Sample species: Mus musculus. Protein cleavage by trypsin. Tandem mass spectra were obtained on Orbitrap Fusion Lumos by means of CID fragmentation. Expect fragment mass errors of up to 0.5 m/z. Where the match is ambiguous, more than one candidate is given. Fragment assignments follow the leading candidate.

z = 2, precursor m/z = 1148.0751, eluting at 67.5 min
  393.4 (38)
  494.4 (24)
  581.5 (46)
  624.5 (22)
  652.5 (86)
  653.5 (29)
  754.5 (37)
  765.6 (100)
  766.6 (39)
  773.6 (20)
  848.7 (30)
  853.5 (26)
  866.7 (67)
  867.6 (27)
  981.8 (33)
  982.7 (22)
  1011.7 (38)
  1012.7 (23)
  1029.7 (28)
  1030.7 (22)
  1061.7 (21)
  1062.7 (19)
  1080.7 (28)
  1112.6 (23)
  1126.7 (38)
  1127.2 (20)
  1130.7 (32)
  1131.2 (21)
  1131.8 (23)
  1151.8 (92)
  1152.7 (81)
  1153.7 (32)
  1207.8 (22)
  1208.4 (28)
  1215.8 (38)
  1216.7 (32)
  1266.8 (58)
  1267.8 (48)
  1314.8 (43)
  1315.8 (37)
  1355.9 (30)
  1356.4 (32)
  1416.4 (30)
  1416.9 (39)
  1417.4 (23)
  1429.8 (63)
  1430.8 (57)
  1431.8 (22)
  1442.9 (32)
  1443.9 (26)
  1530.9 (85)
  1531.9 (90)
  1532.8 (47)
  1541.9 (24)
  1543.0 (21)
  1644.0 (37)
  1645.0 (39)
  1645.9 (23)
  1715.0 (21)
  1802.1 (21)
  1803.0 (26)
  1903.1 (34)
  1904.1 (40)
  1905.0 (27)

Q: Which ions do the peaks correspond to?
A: 754.5 [y6]; 853.5 [y7]; 981.8 [y8]; 1080.7 [y9]; 1151.8 [y10]; 1266.8 [y11]; 1429.8 [y12]; 1530.9 [y13]; 1644.0 [y14]; 1715.0 [y15]; 1802.1 [y16]; 1903.1 [y17]; 494.4 [b2]; 581.5 [b3]; 652.5 [b4]; 765.6 [b5]; 866.7 [b6]; 1029.7 [b7]; 1215.8 [b9]; 1314.8 [b10]; 1442.9 [b11]; 1541.9 [b12]; 848.7 [b6-H2O]; 1011.7 [b7-H2O]; 1126.7 [b8-H2O]; 624.5 [a4]; 393.4 [y3 or b1]; 653.5 [b4 iso1]; 766.6 [b5 iso1]; 867.6 [b6 iso1]; 982.7 [y8 iso1]; 1012.7 [b7-H2O iso1]; 1030.7 [b7 iso1]; 1152.7 [y10 iso1]; 1216.7 [b9 iso1]; 1267.8 [y11 iso1]; 1315.8 [b10 iso1]; 1430.8 [y12 iso1]; 1443.9 [b11 iso1]; 1531.9 [y13 iso1]; 1543.0 [b12 iso1]; 1645.0 [y14 iso1]; 1803.0 [y16 iso1]; 1904.1 [y17 iso1]

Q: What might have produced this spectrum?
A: [TMT6plex]-YTSALTYDAVQVMTEAFR
Posterior probability: 0.99